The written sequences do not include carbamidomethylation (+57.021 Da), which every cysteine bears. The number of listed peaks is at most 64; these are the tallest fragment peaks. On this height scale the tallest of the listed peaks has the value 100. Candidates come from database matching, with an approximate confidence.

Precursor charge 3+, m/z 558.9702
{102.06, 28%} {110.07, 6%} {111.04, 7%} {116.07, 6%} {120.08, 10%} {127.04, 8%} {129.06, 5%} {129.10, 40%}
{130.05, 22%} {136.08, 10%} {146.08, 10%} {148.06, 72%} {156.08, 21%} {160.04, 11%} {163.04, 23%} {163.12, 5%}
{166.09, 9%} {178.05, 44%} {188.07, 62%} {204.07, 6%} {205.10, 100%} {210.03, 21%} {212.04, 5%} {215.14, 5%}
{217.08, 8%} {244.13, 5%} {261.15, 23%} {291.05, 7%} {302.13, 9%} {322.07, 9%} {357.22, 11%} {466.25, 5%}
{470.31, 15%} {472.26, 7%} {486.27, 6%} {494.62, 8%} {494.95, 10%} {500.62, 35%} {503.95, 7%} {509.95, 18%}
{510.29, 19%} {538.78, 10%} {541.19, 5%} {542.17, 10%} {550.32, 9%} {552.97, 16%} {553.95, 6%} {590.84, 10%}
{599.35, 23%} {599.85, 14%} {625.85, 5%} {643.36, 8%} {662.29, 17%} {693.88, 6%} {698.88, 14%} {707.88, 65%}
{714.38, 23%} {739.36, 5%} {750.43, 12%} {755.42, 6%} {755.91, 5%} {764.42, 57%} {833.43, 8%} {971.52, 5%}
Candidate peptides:
1. RSLLEDKEKVSELE (confidence 99%)
Error: +3.1 ppm
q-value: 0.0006
Taxon: Homo sapiens
Precursor neutral mass: 1673.889 Da
Order not fixed by the main ion series: R1-L3, K9-V10
Peak annotations:
102.06	imm E
130.05	y1-H2O
148.06	y1
261.15	y2
357.22	b3
470.31	b4
472.26	y8-H2O 2+
486.27	b8 2+
538.78	y9 2+
552.97	prec-H2O 3+
590.84	b10-H2O 2+
599.35	b5
599.85	b10 2+
643.36	b11 2+
698.88	b12-H2O 2+
707.88	b12 2+
714.38	b6
755.42	b13-H2O 2+
755.91	b13-NH3 2+
764.42	b13 2+
833.43	y7
971.52	b8

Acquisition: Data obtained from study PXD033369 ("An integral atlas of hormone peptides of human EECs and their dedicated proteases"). Organism of origin: Homo sapiens. Sample details: genotype: CPE knockout. Data were acquired on peptides that had not been treated with a protease. Recorded on Orbitrap Exploris 480.